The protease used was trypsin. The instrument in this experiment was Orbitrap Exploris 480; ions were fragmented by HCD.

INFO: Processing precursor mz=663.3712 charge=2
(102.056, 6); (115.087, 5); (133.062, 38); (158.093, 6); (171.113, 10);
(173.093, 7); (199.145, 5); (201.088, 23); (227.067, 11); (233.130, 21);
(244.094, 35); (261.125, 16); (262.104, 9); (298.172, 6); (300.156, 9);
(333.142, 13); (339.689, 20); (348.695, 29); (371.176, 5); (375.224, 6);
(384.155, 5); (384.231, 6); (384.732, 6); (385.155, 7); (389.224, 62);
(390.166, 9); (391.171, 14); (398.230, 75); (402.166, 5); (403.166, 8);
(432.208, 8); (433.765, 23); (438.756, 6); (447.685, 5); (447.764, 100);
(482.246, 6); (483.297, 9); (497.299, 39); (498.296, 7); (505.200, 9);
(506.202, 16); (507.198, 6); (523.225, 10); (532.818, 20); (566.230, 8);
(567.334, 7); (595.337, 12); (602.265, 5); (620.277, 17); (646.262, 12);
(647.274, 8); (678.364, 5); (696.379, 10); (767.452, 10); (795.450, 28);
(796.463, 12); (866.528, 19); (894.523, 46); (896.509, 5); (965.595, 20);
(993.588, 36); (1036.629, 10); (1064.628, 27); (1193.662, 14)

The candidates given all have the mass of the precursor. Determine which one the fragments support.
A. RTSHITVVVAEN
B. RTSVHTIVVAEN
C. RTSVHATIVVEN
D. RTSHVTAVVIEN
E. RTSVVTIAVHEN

It is A, RTSHITVVVAEN. Match counts for b and y ions: 17 for A, 13 for B, 5 for C, 6 for D and 5 for E.

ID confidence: fairly confident, 90%
What each peak is: 447.764 (b(8)++), 398.230 (b(7)++), 389.224 (b(7)-H2O++), 894.523 (b(8)+), 497.299 (b(9)++), 133.062 (y(1)+), 993.588 (b(9)+), 244.094 (y(2)-H2O+), 348.695 (b(6)++), 795.450 (b(7)+), 1064.628 (b(10)+), 201.088 (int AE), 965.595 (a(9)+), 532.818 (b(10)++), 339.689 (b(6)-H2O++), 866.528 (a(8)+), 1193.662 (b(11)+), 333.142 (y(3)+), 595.337 (b(5)+), 171.113 (int VA), 696.379 (b(6)+), 1036.629 (a(10)+), 767.452 (a(7)+), 262.104 (y(2)+), 300.156 (int VAE), 432.208 (y(4)+), 173.093 (int AE-CO), 482.246 (b(4)+), 438.756 (b(8)-H2O++), 102.056 (immonium E), 199.145 (int VV), 678.364 (b(6)-H2O+)